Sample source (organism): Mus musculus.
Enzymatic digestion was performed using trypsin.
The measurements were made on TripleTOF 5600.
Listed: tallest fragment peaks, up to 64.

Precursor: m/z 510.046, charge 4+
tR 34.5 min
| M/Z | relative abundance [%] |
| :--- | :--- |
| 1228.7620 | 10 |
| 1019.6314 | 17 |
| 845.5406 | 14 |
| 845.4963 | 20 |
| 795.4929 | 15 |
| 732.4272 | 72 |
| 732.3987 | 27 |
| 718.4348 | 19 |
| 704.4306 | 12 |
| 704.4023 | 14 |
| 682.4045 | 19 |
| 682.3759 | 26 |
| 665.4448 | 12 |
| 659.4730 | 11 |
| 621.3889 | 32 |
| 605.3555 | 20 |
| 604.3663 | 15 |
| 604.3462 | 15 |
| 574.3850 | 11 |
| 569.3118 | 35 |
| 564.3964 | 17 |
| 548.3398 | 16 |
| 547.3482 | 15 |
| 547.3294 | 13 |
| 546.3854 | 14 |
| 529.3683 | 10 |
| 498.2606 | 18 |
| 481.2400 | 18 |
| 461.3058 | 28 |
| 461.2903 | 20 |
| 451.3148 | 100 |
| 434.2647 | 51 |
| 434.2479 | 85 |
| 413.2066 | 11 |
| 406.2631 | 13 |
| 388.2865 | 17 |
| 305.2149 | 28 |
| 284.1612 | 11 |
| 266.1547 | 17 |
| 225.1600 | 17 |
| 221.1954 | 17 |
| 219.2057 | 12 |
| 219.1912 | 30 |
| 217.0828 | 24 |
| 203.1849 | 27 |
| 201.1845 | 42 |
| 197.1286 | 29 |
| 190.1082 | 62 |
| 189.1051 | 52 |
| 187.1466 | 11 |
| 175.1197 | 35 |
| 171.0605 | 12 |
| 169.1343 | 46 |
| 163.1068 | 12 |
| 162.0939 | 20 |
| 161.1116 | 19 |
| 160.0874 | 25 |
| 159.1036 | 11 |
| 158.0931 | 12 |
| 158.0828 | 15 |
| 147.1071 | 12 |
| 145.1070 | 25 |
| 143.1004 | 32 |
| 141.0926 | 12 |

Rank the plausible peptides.
[iTRAQ8plex]-EIGQLPVSEDTLK[iTRAQ8plex]
ID confidence: near certain

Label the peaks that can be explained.
451.3148 = y1; 564.3964 = y2; 665.4448 = y3; 434.2479 = b1; 547.3482 = b2; 604.3663 = b3; 732.4272 = b4; 845.4963 = b5; 546.3854 = y2-18; 406.2631 = a1

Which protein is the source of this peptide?
Neugrin (Ngrn, Q99KS2), residues 149 to 161.

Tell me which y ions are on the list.
y1, y2 and y3.

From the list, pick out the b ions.
b1, b2, b3, b4 and b5.